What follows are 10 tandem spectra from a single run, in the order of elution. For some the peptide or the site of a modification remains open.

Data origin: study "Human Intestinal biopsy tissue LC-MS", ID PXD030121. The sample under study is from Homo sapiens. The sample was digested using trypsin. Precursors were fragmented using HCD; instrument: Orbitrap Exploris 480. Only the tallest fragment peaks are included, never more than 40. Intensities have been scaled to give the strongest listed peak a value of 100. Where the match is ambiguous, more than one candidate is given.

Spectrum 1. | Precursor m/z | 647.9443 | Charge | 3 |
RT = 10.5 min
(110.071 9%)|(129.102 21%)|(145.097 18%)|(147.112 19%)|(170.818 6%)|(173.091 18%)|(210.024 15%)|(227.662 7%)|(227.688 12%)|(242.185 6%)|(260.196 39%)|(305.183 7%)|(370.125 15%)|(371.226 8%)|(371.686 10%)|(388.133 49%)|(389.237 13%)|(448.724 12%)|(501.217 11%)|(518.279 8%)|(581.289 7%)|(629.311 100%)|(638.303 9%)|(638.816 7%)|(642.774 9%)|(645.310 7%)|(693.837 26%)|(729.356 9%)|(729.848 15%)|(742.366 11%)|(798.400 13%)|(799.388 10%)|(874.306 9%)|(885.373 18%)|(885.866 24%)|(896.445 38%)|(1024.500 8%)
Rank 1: none found

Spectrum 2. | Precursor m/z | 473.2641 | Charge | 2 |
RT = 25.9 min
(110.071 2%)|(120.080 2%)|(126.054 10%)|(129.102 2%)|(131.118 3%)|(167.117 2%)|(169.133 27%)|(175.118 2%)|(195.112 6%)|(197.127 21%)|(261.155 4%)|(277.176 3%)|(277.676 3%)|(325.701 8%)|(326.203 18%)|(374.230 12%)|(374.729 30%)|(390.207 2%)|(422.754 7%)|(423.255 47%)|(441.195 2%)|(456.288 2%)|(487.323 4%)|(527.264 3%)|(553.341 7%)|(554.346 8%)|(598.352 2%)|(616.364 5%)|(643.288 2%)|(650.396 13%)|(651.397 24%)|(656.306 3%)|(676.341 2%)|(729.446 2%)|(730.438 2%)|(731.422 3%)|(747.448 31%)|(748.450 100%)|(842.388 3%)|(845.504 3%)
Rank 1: ESIEIINK (confidence 75%); ESLERRR (confidence 10%)
Another sequence also explains some of the peaks.
Fragment matches, assuming the first: 261.155 y2; 487.323 y4; 616.364 y5; 729.446 y6; 129.102 y1-H2O; 598.352 y5-H2O; 441.195 b4-H2O

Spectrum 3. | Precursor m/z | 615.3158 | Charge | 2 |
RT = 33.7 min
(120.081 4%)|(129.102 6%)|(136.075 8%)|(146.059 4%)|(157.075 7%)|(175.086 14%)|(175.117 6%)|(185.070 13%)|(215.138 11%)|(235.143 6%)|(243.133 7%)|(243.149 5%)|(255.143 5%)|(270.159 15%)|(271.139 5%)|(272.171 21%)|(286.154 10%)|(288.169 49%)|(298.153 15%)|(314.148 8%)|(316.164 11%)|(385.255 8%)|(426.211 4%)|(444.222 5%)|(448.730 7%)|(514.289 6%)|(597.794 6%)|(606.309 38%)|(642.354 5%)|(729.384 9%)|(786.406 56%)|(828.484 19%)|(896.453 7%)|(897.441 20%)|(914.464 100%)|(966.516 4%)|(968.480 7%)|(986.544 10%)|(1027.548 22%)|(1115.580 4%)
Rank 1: no peptide assigned

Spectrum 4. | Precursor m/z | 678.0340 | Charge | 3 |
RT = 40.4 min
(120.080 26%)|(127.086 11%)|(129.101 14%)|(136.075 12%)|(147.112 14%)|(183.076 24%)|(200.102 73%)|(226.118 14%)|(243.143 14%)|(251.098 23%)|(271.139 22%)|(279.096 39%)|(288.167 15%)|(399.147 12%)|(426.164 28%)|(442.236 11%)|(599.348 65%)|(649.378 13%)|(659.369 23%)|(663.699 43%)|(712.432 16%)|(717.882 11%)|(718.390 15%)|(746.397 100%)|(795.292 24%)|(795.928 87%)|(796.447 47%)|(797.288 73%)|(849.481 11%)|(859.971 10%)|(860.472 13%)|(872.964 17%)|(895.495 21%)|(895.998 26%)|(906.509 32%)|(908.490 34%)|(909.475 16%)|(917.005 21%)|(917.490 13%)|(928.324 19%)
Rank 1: unknown

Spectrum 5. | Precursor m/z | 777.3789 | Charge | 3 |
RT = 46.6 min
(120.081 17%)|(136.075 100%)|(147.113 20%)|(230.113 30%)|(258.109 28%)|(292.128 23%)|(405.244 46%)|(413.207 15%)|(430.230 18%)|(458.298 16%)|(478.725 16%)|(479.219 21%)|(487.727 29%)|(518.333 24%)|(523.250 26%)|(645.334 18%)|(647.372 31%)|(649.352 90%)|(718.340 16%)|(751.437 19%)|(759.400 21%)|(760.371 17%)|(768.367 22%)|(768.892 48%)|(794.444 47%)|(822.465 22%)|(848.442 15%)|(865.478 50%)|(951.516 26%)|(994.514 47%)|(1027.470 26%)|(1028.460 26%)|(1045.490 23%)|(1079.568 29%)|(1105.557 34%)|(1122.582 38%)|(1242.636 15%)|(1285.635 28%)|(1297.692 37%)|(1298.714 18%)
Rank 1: none found

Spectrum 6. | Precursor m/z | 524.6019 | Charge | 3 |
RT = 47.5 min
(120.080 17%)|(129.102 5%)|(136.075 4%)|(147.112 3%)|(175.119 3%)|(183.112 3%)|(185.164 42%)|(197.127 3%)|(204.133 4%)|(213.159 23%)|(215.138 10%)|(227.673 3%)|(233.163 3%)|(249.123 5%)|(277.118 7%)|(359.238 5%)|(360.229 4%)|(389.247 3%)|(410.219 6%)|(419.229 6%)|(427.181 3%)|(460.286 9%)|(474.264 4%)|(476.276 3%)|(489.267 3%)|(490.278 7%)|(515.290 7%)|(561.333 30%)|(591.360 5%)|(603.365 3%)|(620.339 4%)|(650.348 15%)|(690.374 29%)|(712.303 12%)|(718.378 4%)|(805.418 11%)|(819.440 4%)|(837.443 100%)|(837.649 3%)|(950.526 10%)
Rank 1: unknown

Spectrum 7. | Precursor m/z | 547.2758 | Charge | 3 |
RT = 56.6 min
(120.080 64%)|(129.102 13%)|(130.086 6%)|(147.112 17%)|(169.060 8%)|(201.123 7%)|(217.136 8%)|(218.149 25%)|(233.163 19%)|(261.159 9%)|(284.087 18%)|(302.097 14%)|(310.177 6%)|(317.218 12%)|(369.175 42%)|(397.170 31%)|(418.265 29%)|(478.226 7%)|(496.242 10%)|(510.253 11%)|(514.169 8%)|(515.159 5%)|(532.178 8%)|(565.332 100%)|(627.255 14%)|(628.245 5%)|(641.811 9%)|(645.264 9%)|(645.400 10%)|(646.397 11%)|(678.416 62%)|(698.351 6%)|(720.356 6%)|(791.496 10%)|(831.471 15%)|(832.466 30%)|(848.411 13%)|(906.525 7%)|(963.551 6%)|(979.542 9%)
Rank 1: unassigned
Several fragments fit a peptide of similar m/z: EGDLLFTVAK/2 at m/z 546.80, with 147.112 y1; 218.149 y2; 302.097 b3; 317.218 y3; 418.265 y4; 565.332 y5; 678.416 y6; 906.525 y8; 963.551 y9

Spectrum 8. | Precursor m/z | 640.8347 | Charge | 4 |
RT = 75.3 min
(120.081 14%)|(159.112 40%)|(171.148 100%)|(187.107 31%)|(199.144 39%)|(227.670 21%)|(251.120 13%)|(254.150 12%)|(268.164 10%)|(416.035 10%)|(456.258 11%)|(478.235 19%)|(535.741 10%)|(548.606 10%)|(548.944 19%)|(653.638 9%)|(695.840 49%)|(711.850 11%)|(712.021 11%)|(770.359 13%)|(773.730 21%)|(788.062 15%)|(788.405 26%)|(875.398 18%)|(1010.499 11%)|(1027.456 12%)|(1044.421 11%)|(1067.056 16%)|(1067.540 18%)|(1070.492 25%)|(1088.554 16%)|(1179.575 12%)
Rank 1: unknown

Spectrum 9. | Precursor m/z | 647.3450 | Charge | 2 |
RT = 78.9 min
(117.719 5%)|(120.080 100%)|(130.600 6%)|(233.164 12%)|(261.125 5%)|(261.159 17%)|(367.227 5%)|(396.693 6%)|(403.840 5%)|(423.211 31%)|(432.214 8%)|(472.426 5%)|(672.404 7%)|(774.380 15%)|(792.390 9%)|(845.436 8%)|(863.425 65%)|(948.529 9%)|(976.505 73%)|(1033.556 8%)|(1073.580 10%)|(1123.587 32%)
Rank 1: unassigned

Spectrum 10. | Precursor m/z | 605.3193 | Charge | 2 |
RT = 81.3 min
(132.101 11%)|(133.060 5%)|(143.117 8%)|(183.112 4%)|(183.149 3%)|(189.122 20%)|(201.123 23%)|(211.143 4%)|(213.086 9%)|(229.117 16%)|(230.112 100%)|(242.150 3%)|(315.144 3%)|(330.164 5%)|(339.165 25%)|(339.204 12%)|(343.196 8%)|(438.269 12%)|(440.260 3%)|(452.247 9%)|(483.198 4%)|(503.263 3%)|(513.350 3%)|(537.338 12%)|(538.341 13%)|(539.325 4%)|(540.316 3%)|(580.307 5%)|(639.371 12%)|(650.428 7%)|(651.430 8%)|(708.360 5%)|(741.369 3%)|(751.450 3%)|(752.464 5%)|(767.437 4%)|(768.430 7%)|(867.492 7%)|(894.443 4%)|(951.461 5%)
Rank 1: no confident match